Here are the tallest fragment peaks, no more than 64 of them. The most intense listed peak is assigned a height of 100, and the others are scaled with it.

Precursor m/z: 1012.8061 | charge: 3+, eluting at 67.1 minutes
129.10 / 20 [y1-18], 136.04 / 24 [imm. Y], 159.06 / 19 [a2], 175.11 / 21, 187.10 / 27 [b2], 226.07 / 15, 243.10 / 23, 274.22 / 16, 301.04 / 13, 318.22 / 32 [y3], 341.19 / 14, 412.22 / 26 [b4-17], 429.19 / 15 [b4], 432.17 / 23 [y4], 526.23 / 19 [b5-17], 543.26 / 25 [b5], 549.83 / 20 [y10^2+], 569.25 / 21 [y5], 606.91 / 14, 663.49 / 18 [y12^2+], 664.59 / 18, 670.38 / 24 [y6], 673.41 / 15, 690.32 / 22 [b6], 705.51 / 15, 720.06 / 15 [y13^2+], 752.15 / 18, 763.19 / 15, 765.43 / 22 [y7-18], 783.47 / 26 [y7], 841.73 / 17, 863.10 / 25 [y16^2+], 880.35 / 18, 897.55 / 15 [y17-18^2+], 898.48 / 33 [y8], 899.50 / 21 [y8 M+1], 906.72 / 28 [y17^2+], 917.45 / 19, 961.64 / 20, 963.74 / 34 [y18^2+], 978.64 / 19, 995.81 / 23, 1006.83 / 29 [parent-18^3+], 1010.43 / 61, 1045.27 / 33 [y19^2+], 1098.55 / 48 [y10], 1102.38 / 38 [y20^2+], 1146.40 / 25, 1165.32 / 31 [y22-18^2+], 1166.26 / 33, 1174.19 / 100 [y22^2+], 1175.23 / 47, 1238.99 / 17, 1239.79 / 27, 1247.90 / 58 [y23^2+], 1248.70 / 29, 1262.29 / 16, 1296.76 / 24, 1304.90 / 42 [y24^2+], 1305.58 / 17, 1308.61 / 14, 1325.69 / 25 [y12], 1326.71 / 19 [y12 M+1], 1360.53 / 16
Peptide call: DANQNFGSNYNSGQTLNLSLDLTHNNGK
Reliability: firm
Modifications: none
Formula: C126H194N40O48
Explained intensity: 60%
Cleavages seen: 18 of 27
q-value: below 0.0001
Taxon: Mus musculus
Neutral mass: 3035.396 Da
Stretches of unproven order: D1-A2, N3-Q4, G7-S8, G13-T15, N17-L18, S19-L20, N26-K28

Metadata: The sample comes from Mus musculus. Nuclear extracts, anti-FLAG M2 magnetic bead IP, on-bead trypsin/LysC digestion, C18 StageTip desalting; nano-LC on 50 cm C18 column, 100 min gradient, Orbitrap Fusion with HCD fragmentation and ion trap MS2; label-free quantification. The sample: strain: TX1072 female embryonic stem cell line or derived clone; material: embryonic stem cell nuclear extract; extract: anti-FLAG immunoprecipitation, on-bead digest. Peptides were produced with trypsin as the protease. These are HCD spectra acquired on Orbitrap Fusion. Fragment masses are of low resolution, good to about 0.5 m/z.